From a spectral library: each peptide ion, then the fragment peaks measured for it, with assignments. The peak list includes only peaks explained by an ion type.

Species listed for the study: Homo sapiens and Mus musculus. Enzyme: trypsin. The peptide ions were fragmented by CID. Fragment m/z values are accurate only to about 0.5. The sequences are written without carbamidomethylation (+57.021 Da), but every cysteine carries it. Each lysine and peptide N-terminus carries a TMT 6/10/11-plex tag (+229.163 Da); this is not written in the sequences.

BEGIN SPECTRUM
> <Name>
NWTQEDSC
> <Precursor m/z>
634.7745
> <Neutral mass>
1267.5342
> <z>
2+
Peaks
- 266.09 , 154 y2
- 363.05 , 74 y3-H2O
- 381.15 , 125 y3
- 492.16 , 215 y4-H2O
- 502.28 , 44 a2
- 510.09 , 141 y4
- 530.33 , 187 b2
- 603.26 , 47 a3
- 613.30 , 49 b3-H2O
- 620.21 , 114 y5-H2O
- 625.78 , 1000 precursor-H2O²⁺
- 721.16 , 45 y6-H2O
- 739.19 , 102 y6
- 759.40 , 417 b4
- 888.40 , 321 b5
- 1003.45 , 262 b6
- 1004.41 , 57 b6 13C
- 1090.51 , 479 b7
END SPECTRUM
Confidence: 0.99

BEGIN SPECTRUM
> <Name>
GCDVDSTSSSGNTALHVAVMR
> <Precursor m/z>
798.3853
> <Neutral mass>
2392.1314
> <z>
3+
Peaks
- 306.14 , 124 y2
- 356.90 , 241 y6²⁺
- 476.44 , 278 y4
- 556.35 , 127 y10²⁺
- 562.29 , 133 b3
- 575.36 , 292 y5
- 604.40 , 158 b10-H2O²⁺
- 661.36 , 159 b4
- 671.80 , 240 y13²⁺
- 712.27 , 513 y6
- 740.54 , 300 b13-H2O²⁺
- 749.53 , 203 b13²⁺
- 776.09 , 1000 b14-H2O²⁺ or b5
- 809.32 , 149 y16²⁺
- 825.44 , 174 y7
- 896.32 , 192 y8
- 909.85 , 314 b16²⁺
- 959.67 , 213 b17²⁺
- 994.78 , 308 b18²⁺
- 1168.58 , 155 y11
END SPECTRUM
Confidence: 0.99

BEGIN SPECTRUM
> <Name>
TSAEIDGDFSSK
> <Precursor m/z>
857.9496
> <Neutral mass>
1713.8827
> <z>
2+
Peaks
- 331.18 , 149 b1
- 376.31 , 51 y1
- 418.35 , 64 b2
- 461.41 , 55 a3
- 463.33 , 107 y2
- 489.25 , 93 b3
- 550.25 , 106 y3
- 618.30 , 477 b4
- 697.44 , 925 y4
- 731.30 , 151 b5
- 812.58 , 87 y5
- 846.39 , 848 b6
- 847.44 , 88 b6 13C
- 849.00 , 269 precursor-H2O²⁺
- 869.42 , 1000 y6
- 870.44 , 89 y6 13C
- 984.48 , 273 y7
- 1018.48 , 582 b8
- 1019.37 , 76 b8 13C
- 1097.48 , 250 y8
- 1098.53 , 47 y8 13C
- 1165.58 , 60 b9
- 1226.53 , 129 y9
- 1297.73 , 61 y10
- 1321.57 , 62 b11-H2O
- 1366.60 , 48 y11-H2O
- 1384.75 , 94 y11
- 1385.81 , 56 y11 13C
END SPECTRUM
Confidence: 0.99

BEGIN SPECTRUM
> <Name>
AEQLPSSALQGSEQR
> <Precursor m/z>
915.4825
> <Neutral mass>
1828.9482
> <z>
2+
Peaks
- 286.04 , 33 y2-NH3
- 301.15 , 54 b1
- 303.18 , 64 y2
- 402.30 , 34 a2
- 430.22 , 148 b2
- 530.21 , 116 a3
- 558.29 , 494 b3
- 576.33 , 80 y5
- 580.36 , 33 y11²⁺
- 643.46 , 230 a4
- 671.43 , 505 b4
- 855.37 , 45 b6
- 975.47 , 52 y9
- 1159.56 , 1000 y11
- 1272.59 , 92 y12
- 1273.43 , 37 y12 13C
- 1383.71 , 43 y13-NH3
- 1400.81 , 62 y13
- 1527.81 , 122 b13
- 1529.78 , 113 y14
- 1655.78 , 77 b14
END SPECTRUM
Confidence: 0.99